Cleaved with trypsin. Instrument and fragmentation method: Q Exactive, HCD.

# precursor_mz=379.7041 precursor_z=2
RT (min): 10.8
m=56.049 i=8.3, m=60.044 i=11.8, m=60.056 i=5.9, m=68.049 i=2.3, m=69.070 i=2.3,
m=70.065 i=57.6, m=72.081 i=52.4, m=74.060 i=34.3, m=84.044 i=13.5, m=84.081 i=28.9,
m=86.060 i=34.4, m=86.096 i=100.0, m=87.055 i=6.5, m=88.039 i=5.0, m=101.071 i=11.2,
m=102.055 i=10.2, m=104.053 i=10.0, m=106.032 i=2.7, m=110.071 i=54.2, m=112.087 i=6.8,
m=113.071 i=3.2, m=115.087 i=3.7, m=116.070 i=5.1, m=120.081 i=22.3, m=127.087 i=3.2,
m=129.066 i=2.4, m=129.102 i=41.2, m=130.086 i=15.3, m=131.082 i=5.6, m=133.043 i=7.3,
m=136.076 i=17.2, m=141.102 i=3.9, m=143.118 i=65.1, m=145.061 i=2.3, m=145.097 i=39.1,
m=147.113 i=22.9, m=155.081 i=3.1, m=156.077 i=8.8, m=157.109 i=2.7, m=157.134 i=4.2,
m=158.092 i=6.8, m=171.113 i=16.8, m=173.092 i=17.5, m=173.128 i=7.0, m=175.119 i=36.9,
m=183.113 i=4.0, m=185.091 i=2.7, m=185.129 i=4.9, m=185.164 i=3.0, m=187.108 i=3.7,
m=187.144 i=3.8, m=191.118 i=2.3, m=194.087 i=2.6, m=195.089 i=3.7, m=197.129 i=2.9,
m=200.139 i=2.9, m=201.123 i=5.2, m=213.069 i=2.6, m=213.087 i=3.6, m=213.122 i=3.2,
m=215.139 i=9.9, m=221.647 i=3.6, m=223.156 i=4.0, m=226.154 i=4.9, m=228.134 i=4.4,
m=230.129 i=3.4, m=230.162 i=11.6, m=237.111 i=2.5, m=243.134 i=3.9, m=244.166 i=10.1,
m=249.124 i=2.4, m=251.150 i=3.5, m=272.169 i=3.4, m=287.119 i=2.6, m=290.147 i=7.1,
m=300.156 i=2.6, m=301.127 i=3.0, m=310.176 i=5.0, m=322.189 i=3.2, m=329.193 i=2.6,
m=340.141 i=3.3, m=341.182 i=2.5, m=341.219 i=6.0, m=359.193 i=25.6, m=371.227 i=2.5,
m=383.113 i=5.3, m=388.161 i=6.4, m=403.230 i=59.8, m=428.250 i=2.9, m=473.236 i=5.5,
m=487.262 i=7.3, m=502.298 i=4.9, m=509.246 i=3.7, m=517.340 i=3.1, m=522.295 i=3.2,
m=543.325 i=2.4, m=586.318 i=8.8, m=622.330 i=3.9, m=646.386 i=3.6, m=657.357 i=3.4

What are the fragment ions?
y1 at 147.113, y3 at 359.193, y4 at 473.236, y5 at 586.318, y6 at 657.357, b2 at 173.092, y1-H2O at 129.102, y1-NH3 at 130.086, y3-H2O at 341.182, b2-H2O at 155.081, a1 at 74.060, a2 at 145.097, immonium P at 70.065, immonium K-NH3 at 84.081, immonium L/I at 86.096, immonium N at 87.055, immonium D at 88.039

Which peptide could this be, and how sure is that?
TALNPDK (prob. 98%)

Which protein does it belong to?
NADH-cytochrome b5 reductase-like protein (CBR2, P83291, Arabidopsis thaliana), residues 71 to 77.

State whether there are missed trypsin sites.
It has none.

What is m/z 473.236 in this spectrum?
The annotation at m/z 473.236 is y4, which stands for the last 4 residues (NPDK), charge 1+.